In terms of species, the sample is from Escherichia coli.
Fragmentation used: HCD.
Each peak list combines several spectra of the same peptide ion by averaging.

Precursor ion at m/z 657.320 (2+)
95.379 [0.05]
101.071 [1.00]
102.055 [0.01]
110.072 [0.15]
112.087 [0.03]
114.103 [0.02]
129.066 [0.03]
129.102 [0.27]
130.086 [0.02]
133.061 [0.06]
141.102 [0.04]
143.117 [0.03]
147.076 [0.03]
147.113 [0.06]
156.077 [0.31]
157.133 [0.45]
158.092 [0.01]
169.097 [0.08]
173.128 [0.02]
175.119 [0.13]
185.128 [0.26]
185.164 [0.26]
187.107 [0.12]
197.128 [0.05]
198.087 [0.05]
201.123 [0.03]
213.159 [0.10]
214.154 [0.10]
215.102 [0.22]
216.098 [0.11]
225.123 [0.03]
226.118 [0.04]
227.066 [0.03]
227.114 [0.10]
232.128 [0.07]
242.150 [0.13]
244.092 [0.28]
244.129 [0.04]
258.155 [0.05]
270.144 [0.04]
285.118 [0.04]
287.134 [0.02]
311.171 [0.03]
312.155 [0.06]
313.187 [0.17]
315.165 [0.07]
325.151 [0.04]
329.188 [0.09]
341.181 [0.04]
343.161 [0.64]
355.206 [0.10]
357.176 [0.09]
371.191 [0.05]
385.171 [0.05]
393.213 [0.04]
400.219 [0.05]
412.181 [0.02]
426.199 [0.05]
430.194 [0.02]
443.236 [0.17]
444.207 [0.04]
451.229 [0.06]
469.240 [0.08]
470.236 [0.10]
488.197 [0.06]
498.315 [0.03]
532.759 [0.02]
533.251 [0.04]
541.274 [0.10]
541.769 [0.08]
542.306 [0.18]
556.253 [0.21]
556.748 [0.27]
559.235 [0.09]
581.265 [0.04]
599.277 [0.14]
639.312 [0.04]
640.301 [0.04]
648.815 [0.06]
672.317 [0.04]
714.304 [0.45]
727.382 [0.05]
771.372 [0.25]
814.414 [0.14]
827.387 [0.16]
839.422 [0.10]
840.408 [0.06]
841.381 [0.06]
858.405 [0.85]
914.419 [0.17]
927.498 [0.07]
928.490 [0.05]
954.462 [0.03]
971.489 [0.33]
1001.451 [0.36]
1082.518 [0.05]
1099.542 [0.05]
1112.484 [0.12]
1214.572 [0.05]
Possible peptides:
1) ALQSSIN[+0.9840]EDKAH [99%]
Elemental formula: C54H88N16O22
Calculated monoisotopic mass: 1312.6259 Da
Cleavages seen: 10 of 11
Protein's organism: Escherichia coli
Peak labels: 101.07 -> imm. Q, 102.06 -> imm. E, 110.07 -> imm. H, 156.08 -> y1, 157.13 -> a2, 185.13 -> b2, 227.11 -> y2, 313.19 -> b3, 315.17 -> internal DKA, 355.21 -> y3, 400.22 -> b4, 444.21 -> internal EDKA, 469.24 -> b5-H2O, 470.24 -> y4, 488.20 -> internal N[+0.9840]EDK, 556.25 -> y10-H2O++, 556.75 -> y10-NH3++, 581.27 -> y5-H2O, 599.28 -> y5, 714.30 -> y6, 827.39 -> y7, 914.42 -> y8, 1001.45 -> y9, 1112.48 -> y10-NH3